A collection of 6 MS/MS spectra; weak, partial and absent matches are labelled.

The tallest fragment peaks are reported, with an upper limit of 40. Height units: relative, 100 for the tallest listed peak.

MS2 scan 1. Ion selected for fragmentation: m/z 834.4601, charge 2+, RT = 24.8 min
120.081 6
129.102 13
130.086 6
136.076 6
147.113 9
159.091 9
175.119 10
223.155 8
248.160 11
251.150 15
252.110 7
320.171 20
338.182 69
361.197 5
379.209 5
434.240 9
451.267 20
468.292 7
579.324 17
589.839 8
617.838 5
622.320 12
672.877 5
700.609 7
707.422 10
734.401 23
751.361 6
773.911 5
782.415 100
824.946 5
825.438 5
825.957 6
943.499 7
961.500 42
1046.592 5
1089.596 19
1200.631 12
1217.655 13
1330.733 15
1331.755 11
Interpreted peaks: y1-H2O (129.10); y1-NH3 (130.09); y1 (147.11); immonium W (159.09); int LH-CO (223.16); y2 (248.16); int LH (251.15); b3-H2O (320.17); b3 (338.18); int HLQ (379.21); y3 (434.24); b4 (451.27); b5 (579.32); b11 2+ (617.84); y5 (622.32); b6 (707.42); y12 2+ (734.40); y6 (751.36); y8 (961.50); b9 (1046.59); y9 (1089.60); y10-NH3 (1200.63); y10 (1217.66); y11 (1330.73)
Leading candidate: SLHLQKPLESTWTK
Probability correct: 0.99
Share of listed intensity explained: 65% | Protein match: U3 small nucleolar RNA-associated protein 25 homolog (UTP25, Q68CQ4) | Location: 246-259 | Order taken from the database: S1-L2, P7-L8, S10-T11

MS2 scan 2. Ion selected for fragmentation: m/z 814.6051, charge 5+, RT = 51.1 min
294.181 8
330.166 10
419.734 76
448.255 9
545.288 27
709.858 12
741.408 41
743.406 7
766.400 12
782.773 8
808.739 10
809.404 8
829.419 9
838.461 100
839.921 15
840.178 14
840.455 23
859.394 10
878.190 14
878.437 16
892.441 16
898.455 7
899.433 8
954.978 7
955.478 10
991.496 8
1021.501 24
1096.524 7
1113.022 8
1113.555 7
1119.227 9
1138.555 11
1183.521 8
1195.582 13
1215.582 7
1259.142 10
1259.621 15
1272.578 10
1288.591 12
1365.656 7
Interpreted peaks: int PPV (294.18); b3 (330.17); y7 2+ (419.73); int PGPPV (448.26); y4 (545.29); y6 (741.41); y15 2+ (829.42); y7 (838.46)
Leading candidate: SELSSGPGPPVPTHLELTC[Carbamidomethyl]SDLHGIYEDGGKPPVPC[Carbamidomethyl]LR
Probability correct: 0.60

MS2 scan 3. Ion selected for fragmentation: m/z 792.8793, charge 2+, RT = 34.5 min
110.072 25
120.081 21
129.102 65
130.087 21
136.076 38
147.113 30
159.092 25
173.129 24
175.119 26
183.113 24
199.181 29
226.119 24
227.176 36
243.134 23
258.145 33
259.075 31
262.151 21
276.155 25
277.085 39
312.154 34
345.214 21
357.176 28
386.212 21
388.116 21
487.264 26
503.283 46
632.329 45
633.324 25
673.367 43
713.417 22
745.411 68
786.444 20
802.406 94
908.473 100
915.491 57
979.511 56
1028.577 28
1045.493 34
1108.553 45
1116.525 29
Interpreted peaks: y1-H2O (129.10); y1-NH3 (130.09); immonium Y (136.08); y1 (147.11); a2 (173.13); b2-H2O (183.11); int LE (243.13); y2-H2O (258.15); int EM[Oxidation]-H2O (259.08); y2 (276.16); int EM[Oxidation] (277.09); b3-H2O (312.15); int LEN (357.18); y4 (503.28); y5 (632.33); y6 (745.41); y7 (908.47); y8 (979.51); y9 (1108.55)
Leading candidate: LSEM[Oxidation]EAYLENIEK
Probability correct: 0.99
Share of listed intensity explained: 55% | Protein match: U3 small nucleolar ribonucleoprotein protein MPP10 (MPHOSPH10, O00566) | Location: 207-219 | Order taken from the database: L1-M4, N10-I11

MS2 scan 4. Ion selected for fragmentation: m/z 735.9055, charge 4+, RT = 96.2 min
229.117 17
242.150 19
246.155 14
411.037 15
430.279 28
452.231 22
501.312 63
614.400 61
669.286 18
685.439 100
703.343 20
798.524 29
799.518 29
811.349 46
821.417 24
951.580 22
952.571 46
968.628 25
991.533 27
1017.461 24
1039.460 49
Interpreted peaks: b2 (229.12); int ALG (242.15); y2 (246.16); y4 (430.28); int APPW (452.23); y5 (501.31); y6 (614.40); y7 (685.44); y8 (798.52); y20 2+ (951.58); y10 (968.63); b12 (1039.46)
Leading candidate: VEPGGGAAEEAAPPWALGLGAAGLLALAALAR
Probability correct: 0.90
Share of listed intensity explained: 64% | Protein match: Metal transporter CNNM3 (CNNM3, Q8NE01) | Location: 121-152 | Order taken from the database: V1-E2, P3-A12, P13-A22, G23-L24, A29-L30, A31-R32

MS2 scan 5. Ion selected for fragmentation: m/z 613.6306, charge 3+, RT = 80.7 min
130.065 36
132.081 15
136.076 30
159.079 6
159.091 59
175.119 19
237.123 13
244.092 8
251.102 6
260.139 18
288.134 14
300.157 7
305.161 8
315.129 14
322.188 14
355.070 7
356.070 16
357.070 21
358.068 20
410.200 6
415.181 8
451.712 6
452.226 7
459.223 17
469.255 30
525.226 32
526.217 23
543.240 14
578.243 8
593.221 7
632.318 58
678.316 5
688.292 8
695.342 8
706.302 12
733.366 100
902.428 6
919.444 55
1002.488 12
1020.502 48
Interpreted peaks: immonium Y (136.08); immonium W (159.09); y1 (175.12); b2 (244.09); int TW-CO (260.14); int TW (288.13); int DAL (300.16); y2-NH3 (305.16); b3 (315.13); y2 (322.19); b4-H2O (410.20); int DALD (415.18); y6-NH3 2+ (451.71); y3-NH3 (452.23); y3 (469.26); b5-H2O (525.23); b5-NH3 (526.22); b5 (543.24); y4 (632.32); b6-H2O (688.29); b6 (706.30); y5 (733.37); b8-H2O (902.43); y6 (919.44); y7-H2O (1002.49)
Leading candidate: QDALDYITWTYFFR
Probability correct: 0.99
Share of listed intensity explained: 71% | Protein match: Activating signal cointegrator 1 complex subunit 3 (ASCC3, Q8N3C0) | Location: 1748-1761 | Order taken from the database: Q1-D2, L4-D5, I7-T8

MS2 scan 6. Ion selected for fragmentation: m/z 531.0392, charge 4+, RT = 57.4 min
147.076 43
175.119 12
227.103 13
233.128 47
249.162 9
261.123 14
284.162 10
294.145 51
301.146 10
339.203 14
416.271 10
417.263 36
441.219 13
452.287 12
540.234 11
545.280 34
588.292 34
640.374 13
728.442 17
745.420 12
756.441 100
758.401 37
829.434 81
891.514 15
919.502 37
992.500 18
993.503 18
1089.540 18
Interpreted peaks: y1 (175.12); int PE (227.10); int PY-CO (233.13); int PY (261.12); b3 (417.26); y3 (441.22); y9 2+ (545.28); y4 (588.29); b6 (756.44); y6 (758.40); y7 (829.43); a7 (891.51); b7 (919.50); y8 (992.50); y8 isotope (993.50); y9 (1089.54)
Leading candidate: RFLLPEYLPYAGIFHER
Probability correct: 0.99
Share of listed intensity explained: 71% | Protein match: Activating molecule in BECN1-regulated autophagy protein 1 (AMBRA1, Q9C0C7) | Location: 808-824 | Order taken from the database: R1-L3, L4-E6, G12-I13, H15-E16

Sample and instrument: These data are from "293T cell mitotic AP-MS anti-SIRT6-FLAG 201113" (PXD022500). Sample organism: Homo sapiens. The study asks how SIRT6 and the anaphase-promoting complex (APC/C) regulate each other during mitosis. HEK293T cells stably expressing FLAG-tagged SIRT6 or an empty vector were arrested in mitosis with paclitaxel, and anti-FLAG immunoprecipitates were analysed by affinity purification mass spectrometry to find SIRT6 interaction partners. Experimental condition: strain: HEK293T; material: cells; treatment: paclitaxel (mitotic arrest); time: mitosis; medium: DMEM with 10% fetal bovine serum; extract: anti-FLAG immunoprecipitation, in-gel digest. Protein digestion was performed with trypsin. Recorded with HCD fragmentation (instrument: Q Exactive HF).